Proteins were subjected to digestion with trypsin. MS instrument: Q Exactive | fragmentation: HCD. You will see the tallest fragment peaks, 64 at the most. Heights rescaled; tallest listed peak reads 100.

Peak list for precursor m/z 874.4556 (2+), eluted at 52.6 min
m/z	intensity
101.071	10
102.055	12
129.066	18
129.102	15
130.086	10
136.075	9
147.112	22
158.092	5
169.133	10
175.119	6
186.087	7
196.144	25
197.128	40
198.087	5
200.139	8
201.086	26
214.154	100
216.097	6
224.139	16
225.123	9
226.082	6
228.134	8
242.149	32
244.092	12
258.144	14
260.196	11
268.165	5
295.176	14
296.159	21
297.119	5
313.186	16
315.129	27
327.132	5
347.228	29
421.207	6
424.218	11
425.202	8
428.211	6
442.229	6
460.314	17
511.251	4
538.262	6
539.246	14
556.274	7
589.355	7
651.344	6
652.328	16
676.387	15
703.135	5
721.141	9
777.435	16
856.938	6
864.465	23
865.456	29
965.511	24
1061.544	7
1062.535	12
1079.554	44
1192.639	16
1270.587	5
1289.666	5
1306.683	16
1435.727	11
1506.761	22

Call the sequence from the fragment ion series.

The precursor has m/z 874.4556 and charge 2+, which gives a neutral mass of 1746.897 Da.

From the C-terminus, the y series, with water plus one proton (19.018) as its origin:
y1 147.112: +128.094 = K
y2 260.196: +113.084 = L/I
y3 347.228: +87.032 = S
y4 460.314: +113.086 = L/I
y5 589.355: +129.041 = E
y6 676.387: +87.032 = S
y7 777.435: +101.048 = T
y8 864.465: +87.030 = S
y9 965.511: +101.046 = T
y10 1079.554: +114.043 = N
y11 1192.639: +113.085 = L/I
y12 1306.683: +114.044 = N
y13 1435.727: +129.044 = E
y14 1506.761: +71.034 = A
From the end of the y ladder to the whole peptide (MH+): 241.14 = tentatively L/I + Q, order unknown

Reading from the N-terminal end, the b series starts at a proton (1.007):
b2 242.149: +241.142 = tentatively L/I + Q, order unknown
b3 313.186: +71.037 = A
b4 442.229: +129.043 = E
b5 556.274: +114.045 = N

Combined: <241.142>AENLNTSTSELSLK. These steps give only the mass of each gap. I and L are not distinguished.

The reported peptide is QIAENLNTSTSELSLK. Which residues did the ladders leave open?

241.142 Da is QI, whose residues add up to 241.143.
The peptide's calculated mass is 1746.900 Da.

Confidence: 99%
Matched peaks:
214.15 a2
1079.55 y10
242.15 b2
865.46 parent-H2O(2+)
347.23 y3
315.13 internal AEN
201.09 internal AE
965.51 y9
864.47 y8
1506.76 y14
147.11 y1
296.16 b3-NH3
460.31 y4
652.33 b6-NH3
313.19 b3
224.14 b2-H2O
1192.64 y11
777.44 y7
1306.68 y12
676.39 y6
129.10 y1-H2O
539.25 b5-NH3
295.18 b3-H2O
244.09 internal EN
102.06 imm E
1062.54 y10-NH3
260.20 y2
1435.73 y13
424.22 b4-H2O
101.07 a1
130.09 y1-NH3
225.12 b2-NH3
228.13 internal NL
200.14 internal NL-CO
425.20 b4-NH3
1061.54 y10-H2O
589.36 y5
556.27 b5
538.26 b5-H2O
428.21 internal IAEN
226.08 internal EN-H2O
216.10 internal NT
651.34 b6-H2O
442.23 b4
297.12 internal AEN-H2O
1289.67 y12-NH3
198.09 internal NT-H2O
1270.59 b12-H2O